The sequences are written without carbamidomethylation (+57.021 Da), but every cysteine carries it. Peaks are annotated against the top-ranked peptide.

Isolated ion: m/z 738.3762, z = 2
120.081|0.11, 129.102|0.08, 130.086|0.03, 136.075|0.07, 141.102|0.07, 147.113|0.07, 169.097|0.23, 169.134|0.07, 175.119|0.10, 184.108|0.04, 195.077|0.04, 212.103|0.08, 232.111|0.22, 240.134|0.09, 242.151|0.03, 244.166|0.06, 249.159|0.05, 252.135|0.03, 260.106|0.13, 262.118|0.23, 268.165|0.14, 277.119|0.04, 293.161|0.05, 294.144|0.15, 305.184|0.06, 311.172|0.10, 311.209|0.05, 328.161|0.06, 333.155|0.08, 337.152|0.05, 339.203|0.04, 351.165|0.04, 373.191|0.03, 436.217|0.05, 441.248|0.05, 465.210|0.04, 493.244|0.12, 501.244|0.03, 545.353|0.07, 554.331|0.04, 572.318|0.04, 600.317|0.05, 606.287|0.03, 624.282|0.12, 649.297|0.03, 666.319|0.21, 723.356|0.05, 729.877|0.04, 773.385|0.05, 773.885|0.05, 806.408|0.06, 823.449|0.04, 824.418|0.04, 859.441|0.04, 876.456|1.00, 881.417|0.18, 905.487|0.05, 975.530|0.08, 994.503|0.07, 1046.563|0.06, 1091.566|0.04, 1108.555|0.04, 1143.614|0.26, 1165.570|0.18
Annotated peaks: y1 at 147.11; y3 at 305.18; y4 at 436.22; y5 at 493.24; y6 at 624.28; y7 at 723.36; y9 at 881.42; y10 at 994.50; y11 at 1108.56; y12 at 1165.57; b2 at 212.10; b3 at 311.17; y1-H2O at 129.10; y1-NH3 at 130.09; b2-NH3 at 195.08; b3-H2O at 293.16; b3-NH3 at 294.14; b4-NH3 at 351.17; b5-NH3 at 465.21; a2 at 184.11
Match: NPVGNLGTVMGMGTK
Confidence in the match: 90%
Not ruled out: none found
Calculated monoisotopic mass: 1474.7272 Da; Mass error: +7.2 ppm; Intensity explained: 27%; Observed mass: 1474.738 Da; Order not fixed by the main ion series: N1-P2, G7-T8, G13-T14

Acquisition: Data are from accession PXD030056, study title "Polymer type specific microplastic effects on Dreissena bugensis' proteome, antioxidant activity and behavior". The sample originates from Dreissena rostriformis bugensis. Conditions of this sample: material: digestive gland. Protease: trypsin. The instrument used was Q Exactive HF-X.